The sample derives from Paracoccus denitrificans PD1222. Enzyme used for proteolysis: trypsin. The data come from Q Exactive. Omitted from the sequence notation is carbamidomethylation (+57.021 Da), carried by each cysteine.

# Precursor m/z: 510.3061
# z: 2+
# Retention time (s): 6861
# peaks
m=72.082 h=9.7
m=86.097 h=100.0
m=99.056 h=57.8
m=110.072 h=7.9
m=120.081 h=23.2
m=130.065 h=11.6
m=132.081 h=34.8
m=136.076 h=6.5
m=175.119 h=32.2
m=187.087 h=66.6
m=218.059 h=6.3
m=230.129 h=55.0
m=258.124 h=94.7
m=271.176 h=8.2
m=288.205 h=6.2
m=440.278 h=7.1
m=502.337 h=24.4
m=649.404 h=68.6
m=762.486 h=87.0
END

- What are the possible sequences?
  AWLFTILR
Estimated probability: 99%

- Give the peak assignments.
  86.10 -> imm(L/I), 258.12 -> b2, 762.49 -> y6, 649.40 -> y5, 230.13 -> a2, 175.12 -> y1, 502.34 -> y4, 120.08 -> imm(F), 271.18 -> y2-NH3, 288.21 -> y2

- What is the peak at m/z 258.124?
  The m/z 258.124 peak is b2, meaning the first 2 residues (AW), charge 1+.